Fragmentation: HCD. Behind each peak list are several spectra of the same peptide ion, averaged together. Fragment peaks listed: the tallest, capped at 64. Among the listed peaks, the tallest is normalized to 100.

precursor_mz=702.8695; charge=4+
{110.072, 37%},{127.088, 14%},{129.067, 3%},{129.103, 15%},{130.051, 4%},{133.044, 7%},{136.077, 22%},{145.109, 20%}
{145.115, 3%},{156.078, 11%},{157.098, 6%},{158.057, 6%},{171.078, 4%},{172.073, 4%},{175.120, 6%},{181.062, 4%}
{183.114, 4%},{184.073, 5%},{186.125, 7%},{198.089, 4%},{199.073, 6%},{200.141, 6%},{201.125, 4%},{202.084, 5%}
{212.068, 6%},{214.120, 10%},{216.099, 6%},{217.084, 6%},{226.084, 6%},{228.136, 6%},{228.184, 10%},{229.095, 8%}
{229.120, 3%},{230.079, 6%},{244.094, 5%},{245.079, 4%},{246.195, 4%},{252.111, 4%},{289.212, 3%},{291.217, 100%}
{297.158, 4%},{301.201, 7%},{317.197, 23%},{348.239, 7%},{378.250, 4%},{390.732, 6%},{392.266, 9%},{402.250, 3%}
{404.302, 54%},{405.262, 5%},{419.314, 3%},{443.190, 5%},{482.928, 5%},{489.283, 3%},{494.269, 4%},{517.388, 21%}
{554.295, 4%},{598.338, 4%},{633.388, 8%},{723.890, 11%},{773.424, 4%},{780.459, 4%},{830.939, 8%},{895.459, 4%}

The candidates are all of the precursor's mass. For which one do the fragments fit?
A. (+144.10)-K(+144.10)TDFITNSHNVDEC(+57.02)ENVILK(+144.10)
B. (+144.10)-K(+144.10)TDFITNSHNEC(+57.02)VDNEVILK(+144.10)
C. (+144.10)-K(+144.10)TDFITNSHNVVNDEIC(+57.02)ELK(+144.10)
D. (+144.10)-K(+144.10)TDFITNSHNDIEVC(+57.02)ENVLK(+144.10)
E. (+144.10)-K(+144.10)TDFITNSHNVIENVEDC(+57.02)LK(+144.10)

Option A, (+144.10)-K(+144.10)TDFITNSHNVDEC(+57.02)ENVILK(+144.10).

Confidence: near certain, 99%
Fragment assignments:
mz,ion
110.072,immonium H
133.044,immonium C(cam)
145.109,whole tag
184.073,NS-18 internal
186.125,NV-28 internal
198.089,TN-18 internal
199.073,TD-18 internal
202.084,NS internal
214.120,NV internal
216.099,TN internal
217.084,TD internal
226.084,EN-18 internal
244.094,EN internal
245.079,DE internal
252.111,HN internal
291.217,y1
317.197,b3^2
390.732,b4^2
404.302,y2
482.928,b10^3
489.283,b6-17^2
517.388,y3
554.295,b12^3
598.338,b8^2
633.388,b3
723.890,b10^2
773.424,b11^2
780.459,b4
830.939,b12^2
895.459,b13^2